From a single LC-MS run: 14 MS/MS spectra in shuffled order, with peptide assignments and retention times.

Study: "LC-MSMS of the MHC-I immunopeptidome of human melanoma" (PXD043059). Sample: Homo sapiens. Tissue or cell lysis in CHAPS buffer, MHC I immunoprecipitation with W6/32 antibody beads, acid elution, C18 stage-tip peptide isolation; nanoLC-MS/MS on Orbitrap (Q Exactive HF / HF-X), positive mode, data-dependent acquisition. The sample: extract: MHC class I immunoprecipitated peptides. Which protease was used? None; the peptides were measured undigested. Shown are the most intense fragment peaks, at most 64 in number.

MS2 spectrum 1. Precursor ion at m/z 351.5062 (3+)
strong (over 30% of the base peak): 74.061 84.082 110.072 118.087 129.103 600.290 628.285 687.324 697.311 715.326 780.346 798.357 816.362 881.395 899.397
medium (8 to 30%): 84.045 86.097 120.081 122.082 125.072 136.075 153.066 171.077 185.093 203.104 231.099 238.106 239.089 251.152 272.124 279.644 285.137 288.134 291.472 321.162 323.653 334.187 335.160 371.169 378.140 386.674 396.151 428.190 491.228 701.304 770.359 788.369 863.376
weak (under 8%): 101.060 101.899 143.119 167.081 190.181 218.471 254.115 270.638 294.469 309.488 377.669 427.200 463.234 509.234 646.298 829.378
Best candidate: EEHLHSTTV (very high)
Peak annotations: 118.09 y1, 396.15 b3, 509.23 b4, 646.30 b5, 323.65 b5^2, 378.14 b3-18, 491.23 b4-18, 628.29 b5-18, 715.33 b6-18, 816.36 b7-18, 231.10 a2, 74.06 Imm-T, 84.05 Imm-E-18, 86.10 Imm-L/I, 110.07 Imm-H
Eluted at 24.9 min

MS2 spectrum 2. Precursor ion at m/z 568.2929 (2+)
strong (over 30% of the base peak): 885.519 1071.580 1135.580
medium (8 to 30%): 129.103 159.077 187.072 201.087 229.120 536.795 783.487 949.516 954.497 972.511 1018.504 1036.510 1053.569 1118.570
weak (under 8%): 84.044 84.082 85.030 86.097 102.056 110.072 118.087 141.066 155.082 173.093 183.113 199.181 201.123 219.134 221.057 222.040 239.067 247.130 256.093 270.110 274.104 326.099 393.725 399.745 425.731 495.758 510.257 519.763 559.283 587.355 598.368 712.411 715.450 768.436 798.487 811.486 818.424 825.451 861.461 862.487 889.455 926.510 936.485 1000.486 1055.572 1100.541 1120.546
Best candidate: GESM(ox)KRLAEV (very high)
Peak annotations: 118.09 y1, 247.13 y2, 587.36 y5, 715.45 y6, 862.49 y7, 949.52 y8, 187.07 b2, 274.10 b3, 818.42 b7, 889.46 b8, 1018.50 b9, 229.12 y2-18, 798.49 y7-64, 885.52 y8-64, 256.09 b3-18, 1000.49 b9-18, 159.08 a2, 861.46 a8, 1135.58 prec, 84.04 Imm-E-18, 84.08 Imm-K-17, 86.10 Imm-L/I, 102.06 Imm-E
Eluted at 28.5 min

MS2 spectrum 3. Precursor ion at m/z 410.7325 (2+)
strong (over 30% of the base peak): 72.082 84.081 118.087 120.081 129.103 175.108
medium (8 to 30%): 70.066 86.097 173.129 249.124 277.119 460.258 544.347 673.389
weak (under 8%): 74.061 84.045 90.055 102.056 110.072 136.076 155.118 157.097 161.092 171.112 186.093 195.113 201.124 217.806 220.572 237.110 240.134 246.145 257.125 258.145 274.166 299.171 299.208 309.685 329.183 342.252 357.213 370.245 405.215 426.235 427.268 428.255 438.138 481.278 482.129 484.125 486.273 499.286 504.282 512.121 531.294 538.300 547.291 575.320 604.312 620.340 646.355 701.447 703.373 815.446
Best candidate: FEKVAAGV (very high)
Peak annotations: 118.09 y1, 175.11 y2, 246.15 y3, 544.35 y6, 673.39 y7, 277.12 b2, 405.22 b3, 504.28 b4, 575.32 b5, 646.36 b6, 703.37 b7, 157.10 y2-18, 299.17 y4-18, 486.27 b4-18, 249.12 a2, 171.11 internal VA, 240.13 internal EK-18, 258.15 internal EK, 299.21 internal KVA, 357.21 internal EKV, 370.25 internal KVAA, 72.08 Imm-V, 84.05 Imm-E-18, 84.08 Imm-K-17, 102.06 Imm-E, 120.08 Imm-F
Eluted at 43.2 min

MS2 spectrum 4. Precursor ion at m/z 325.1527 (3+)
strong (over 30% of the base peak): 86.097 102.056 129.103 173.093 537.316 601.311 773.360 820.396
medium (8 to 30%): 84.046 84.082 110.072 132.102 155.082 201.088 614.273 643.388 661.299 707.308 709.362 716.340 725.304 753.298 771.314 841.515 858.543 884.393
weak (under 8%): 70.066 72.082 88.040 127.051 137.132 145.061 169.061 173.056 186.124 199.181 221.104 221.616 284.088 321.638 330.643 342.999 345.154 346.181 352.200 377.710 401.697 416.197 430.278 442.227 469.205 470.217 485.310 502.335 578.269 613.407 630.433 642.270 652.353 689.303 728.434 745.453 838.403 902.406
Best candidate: AEGDGKM(ox)HI (very high)
Peak annotations: 132.10 y1, 416.20 y3, 601.31 y5, 716.34 y6, 773.36 y7, 902.41 y8, 201.09 b2, 352.20 y3-64, 537.32 y5-64, 709.36 y7-64, 838.40 y8-64, 884.39 y8-18, 173.09 a2, 470.22 internal GKM(ox)H, 84.05 Imm-E-18, 84.08 Imm-K-17, 86.10 Imm-L/I, 88.04 Imm-D, 102.06 Imm-E, 110.07 Imm-H
Eluted at 16.1 min

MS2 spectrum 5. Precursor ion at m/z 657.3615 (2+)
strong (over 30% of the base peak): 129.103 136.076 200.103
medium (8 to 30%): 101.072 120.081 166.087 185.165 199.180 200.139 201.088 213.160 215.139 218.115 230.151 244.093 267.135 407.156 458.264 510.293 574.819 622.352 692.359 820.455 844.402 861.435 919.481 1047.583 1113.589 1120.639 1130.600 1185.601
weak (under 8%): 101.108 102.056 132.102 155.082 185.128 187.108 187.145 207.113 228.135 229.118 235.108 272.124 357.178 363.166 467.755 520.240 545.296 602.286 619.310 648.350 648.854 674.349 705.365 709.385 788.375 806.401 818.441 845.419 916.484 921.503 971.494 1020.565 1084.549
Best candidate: KTLDSFKNLTF (very high)
Peak annotations: 166.09 y1, 267.14 y2, 622.35 y5, 971.49 y8, 1084.55 y9, 1185.60 y10, 230.15 b2, 458.26 b4, 545.30 b5, 692.36 b6, 820.46 b7, 467.76 b8^2, 1047.58 b9, 574.82 b10^2, 674.35 b6-18, 916.48 b8-18, 1130.60 b10-18, 101.11 a1, 648.35 prec-18^2, 648.85 prec-17^2, 120.08 Imm-F
Eluted at 70.3 min

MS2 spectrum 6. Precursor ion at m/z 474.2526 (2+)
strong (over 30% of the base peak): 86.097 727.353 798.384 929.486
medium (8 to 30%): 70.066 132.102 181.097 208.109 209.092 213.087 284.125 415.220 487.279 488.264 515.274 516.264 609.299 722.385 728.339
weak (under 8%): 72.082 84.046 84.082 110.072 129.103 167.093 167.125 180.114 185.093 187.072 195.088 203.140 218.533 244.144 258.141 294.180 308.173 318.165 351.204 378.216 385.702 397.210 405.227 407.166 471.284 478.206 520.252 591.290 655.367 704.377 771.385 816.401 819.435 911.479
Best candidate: QPIGHPDAL (very high)
Peak annotations: 132.10 y1, 203.14 y2, 318.17 y3, 415.22 y4, 609.30 y6, 722.39 y7, 819.44 y8, 816.40 b8, 397.21 y4-18, 591.29 y6-18, 704.38 y7-18, 208.11 b2-18, 209.09 b2-17, 378.22 b4-18, 515.27 b5-18, 516.26 b5-17, 258.14 b5-18^2, 727.35 b7-18, 728.34 b7-17, 798.38 b8-18, 167.09 internal GH-28, 185.09 internal PD-28, 187.07 internal DA, 195.09 internal GH, 213.09 internal PD, 284.13 internal PDA, 308.17 internal IGH, 405.23 internal PIGH, 407.17 internal GHPD, 70.07 Imm-P, 84.05 Imm-Q-17, 86.10 Imm-L/I, 110.07 Imm-H
Eluted at 44.8 min

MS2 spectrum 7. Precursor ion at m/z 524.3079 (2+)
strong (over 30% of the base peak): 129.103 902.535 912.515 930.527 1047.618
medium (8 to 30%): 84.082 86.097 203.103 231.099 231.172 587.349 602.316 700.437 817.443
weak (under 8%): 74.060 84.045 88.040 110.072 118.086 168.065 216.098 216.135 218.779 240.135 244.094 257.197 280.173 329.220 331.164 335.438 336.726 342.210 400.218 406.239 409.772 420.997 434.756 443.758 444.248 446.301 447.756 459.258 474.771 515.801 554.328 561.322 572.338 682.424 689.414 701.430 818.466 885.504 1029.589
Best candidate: TEKKDSKIV (very high)
Peak annotations: 118.09 y1, 231.17 y2, 446.30 y4, 561.32 y5, 689.41 y6, 231.10 b2, 602.32 b5, 817.44 b7, 930.53 b8, 400.22 b7-18^2, 912.52 b8-18, 74.06 a1, 203.10 a2, 902.54 a8, 515.80 prec-17^2, 216.14 internal SK, 257.20 internal KK, 329.22 internal SKI, 331.16 internal KDS, 444.25 internal DSKI, 459.26 internal KKDS, 84.05 Imm-E-18, 84.08 Imm-K-17, 86.10 Imm-L/I, 88.04 Imm-D
Eluted at 14.7 min

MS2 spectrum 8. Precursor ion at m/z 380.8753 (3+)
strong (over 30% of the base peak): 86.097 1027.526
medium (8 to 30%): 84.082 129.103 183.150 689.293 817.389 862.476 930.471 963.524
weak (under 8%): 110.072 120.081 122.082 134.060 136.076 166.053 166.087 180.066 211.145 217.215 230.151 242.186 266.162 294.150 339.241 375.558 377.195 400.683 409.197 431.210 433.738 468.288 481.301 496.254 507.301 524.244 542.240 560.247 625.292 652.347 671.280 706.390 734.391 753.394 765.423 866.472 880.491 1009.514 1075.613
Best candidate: LPLKEEHKM(ox) (very high)
Peak annotations: 166.05 y1, 294.15 y2, 431.21 y3, 560.25 y4, 689.29 y5, 817.39 y6, 409.20 y6^2, 930.47 y7, 1027.53 y8, 211.15 b2, 230.15 y2-64, 496.25 y4-64, 542.24 y4-18, 625.29 y5-64, 671.28 y5-18, 753.39 y6-64, 400.68 y6-17^2, 866.47 y7-64, 963.52 y8-64, 1009.51 y8-18, 183.15 a2, 242.19 internal LK, 266.16 internal HK, 339.24 internal PLK, 524.24 internal KEEH, 84.08 Imm-K-17, 86.10 Imm-L/I, 110.07 Imm-H
Eluted at 20.8 min

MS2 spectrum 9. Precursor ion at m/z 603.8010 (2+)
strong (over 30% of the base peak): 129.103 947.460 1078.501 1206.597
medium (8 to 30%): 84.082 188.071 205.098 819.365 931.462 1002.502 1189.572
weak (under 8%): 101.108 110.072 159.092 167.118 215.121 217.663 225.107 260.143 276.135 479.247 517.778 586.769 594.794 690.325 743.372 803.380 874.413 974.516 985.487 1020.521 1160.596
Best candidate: KMKEREEAW (very high)
Peak annotations: 205.10 y1, 276.14 y2, 690.33 y5, 819.37 y6, 947.46 y7, 1078.50 y8, 260.14 b2, 931.46 b7, 1002.50 b8, 985.49 b8-17, 101.11 a1, 974.52 a8, 594.79 prec-18^2, 1206.60 prec, 84.08 Imm-K-17, 159.09 Imm-W
Eluted at 24.8 min

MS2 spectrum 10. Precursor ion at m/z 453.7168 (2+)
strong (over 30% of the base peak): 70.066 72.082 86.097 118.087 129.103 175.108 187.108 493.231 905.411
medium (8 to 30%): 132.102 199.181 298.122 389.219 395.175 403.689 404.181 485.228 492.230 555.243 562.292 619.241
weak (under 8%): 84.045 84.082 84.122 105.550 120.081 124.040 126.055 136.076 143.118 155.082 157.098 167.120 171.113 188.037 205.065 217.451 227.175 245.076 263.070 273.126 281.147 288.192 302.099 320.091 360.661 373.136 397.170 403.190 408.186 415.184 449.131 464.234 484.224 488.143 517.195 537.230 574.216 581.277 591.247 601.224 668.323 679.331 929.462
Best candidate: GM(ox)DEGLLGV (very high)
Peak annotations: 118.09 y1, 175.11 y2, 288.19 y3, 205.07 b2, 320.09 b3, 449.13 b4, 619.24 b6, 157.10 y2-18, 488.14 b5-18, 555.24 b6-64, 668.32 b7-64, 591.25 a6, 302.10 internal DEG, 415.18 internal DEGL, 72.08 Imm-V, 84.05 Imm-E-18, 86.10 Imm-L/I
Eluted at 72.8 min

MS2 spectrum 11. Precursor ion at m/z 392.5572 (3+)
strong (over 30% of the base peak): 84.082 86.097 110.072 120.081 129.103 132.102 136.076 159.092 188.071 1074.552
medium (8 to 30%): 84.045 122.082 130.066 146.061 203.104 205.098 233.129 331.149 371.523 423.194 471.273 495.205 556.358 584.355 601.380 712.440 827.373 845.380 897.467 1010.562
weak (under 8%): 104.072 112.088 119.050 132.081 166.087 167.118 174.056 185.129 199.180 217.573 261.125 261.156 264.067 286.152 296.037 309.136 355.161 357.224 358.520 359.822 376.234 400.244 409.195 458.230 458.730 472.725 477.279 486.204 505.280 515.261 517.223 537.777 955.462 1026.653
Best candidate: RTVNLKSATW (very high)
Peak annotations: 205.10 y1, 357.22 b3, 471.27 b4, 584.36 b5, 712.44 b6, 400.24 b7^2, 477.28 b9-18^2, 556.36 a5, 84.08 Imm-K-17, 86.10 Imm-L/I, 112.09 Imm-R-17, 159.09 Imm-W
Eluted at 47.5 min

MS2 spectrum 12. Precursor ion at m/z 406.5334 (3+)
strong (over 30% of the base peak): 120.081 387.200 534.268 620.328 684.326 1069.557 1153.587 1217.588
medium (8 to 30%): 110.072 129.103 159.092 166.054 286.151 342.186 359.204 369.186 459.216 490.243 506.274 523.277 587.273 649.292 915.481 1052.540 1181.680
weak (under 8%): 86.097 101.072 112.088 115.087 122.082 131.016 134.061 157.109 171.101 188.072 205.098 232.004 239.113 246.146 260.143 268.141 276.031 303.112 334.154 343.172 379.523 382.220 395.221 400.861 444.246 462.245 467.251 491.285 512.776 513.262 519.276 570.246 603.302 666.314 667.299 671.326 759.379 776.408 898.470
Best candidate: RETFPQRHM(ox) (very high)
Peak annotations: 166.05 y1, 303.11 y2, 459.22 y3, 587.27 y4, 684.33 y5, 286.15 b2, 387.20 b3, 534.27 b4, 759.38 b6, 915.48 b7, 1052.54 b8, 239.11 y2-64, 523.28 y4-64, 570.25 y4-17, 620.33 y5-64, 667.30 y5-17, 334.15 y5-17^2, 268.14 b2-18, 369.19 b3-18, 359.20 a3, 506.27 a4, 400.86 prec-17^3, 1217.59 prec, 382.22 internal PQR, 519.28 internal PQRH, 101.07 Imm-Q, 110.07 Imm-H, 112.09 Imm-R-17, 120.08 Imm-F
Eluted at 19.5 min

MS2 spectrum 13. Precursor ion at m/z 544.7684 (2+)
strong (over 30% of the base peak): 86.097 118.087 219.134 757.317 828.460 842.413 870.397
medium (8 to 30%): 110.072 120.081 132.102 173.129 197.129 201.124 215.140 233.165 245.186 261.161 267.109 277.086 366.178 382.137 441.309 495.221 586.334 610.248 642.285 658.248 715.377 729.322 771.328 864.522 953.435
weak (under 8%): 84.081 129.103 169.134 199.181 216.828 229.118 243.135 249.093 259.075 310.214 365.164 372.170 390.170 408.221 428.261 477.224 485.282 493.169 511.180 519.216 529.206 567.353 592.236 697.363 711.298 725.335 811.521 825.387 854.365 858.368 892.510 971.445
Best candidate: VEHEDFLTV (very high)
Peak annotations: 118.09 y1, 219.13 y2, 229.12 b2, 366.18 b3, 495.22 b4, 610.25 b5, 757.32 b6, 870.40 b7, 971.45 b8, 842.41 y7-18, 592.24 b5-18, 953.44 b8-18, 477.22 b8-18^2, 201.12 a2, 729.32 a6, 197.13 internal LT-18, 215.14 internal LT, 233.17 internal FL-28, 261.16 internal FL, 267.11 internal EH, 382.14 internal HED, 511.18 internal EHED, 529.21 internal HEDF, 86.10 Imm-L/I, 110.07 Imm-H, 120.08 Imm-F
Eluted at 67.6 min

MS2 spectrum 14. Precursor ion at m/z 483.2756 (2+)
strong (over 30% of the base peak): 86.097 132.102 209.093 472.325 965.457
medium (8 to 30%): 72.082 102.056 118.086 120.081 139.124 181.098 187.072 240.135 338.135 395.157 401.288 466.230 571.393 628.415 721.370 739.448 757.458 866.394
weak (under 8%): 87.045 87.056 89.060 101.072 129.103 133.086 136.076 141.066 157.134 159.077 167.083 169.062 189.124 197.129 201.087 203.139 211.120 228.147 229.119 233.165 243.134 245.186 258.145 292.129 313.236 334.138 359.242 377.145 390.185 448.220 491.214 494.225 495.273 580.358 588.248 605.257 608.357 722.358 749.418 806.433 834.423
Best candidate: (pyro)-QPEGVARIL (very high)
Peak annotations: 132.10 y1, 245.19 y2, 401.29 y3, 472.33 y4, 571.39 y5, 628.42 y6, 757.46 y7, 209.09 b2, 338.14 b3, 395.16 b4, 494.23 b5, 721.37 b7, 739.45 y7-18, 377.15 b4-18, 181.10 a2, 466.23 a5, 159.08 internal EG-28, 169.06 internal EG-18, 187.07 internal EG, 228.15 internal AR, 72.08 Imm-V, 86.10 Imm-L/I, 101.07 Imm-Q, 102.06 Imm-E
Eluted at 80.9 min